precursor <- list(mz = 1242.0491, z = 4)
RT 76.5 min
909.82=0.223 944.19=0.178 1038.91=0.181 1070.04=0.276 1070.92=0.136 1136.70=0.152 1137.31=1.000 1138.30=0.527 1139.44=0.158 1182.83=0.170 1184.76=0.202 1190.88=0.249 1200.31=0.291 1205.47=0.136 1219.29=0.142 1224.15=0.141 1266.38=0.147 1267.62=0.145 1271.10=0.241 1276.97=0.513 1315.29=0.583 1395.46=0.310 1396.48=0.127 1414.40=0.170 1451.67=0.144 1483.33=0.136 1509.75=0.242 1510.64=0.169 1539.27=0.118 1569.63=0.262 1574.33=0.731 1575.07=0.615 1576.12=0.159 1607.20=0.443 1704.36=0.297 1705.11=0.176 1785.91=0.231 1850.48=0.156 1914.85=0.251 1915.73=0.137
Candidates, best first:
1) KVHIEPWEEPYEELETEPYTEPYEEPYYEEPDEDYEEIK, 90%
Calculated monoisotopic mass: 4964.1440 Da; Share of listed intensity explained: 67%; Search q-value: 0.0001; Neutral mass: 4964.167 Da; Order taken from the database: K1-E17, P18-Y19, T20-E21, P22-Y23, P26-Y27, P31-E37
Ions assigned: 1137.31 y(9), 1266.38 y(10), 1395.46 y(11), 1038.91 y(16)^2+, 1414.40 y(22)^2+, 1070.04 b(17)^2+, 1200.31 b(19)^2+, 1315.29 b(21)^2+, 1574.33 b(25)^2+, 1704.36 b(27)^2+, 1136.70 b(27)^3+, 1785.91 b(28)^2+, 1850.48 b(29)^2+, 1914.85 b(30)^2+, 1276.97 b(30)^3+, 1569.63 b(37)^3+, 1607.20 b(38)^3+, 909.82 y(14)^2+ or b(22)^3+, 1509.75 b(24)^2+ or a(12), 1138.30 y(9) isotope, 1396.48 y(11) isotope

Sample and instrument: Cleavage enzyme: trypsin. Dissociation method: CID. Expect fragment mass errors of up to 0.5 m/z.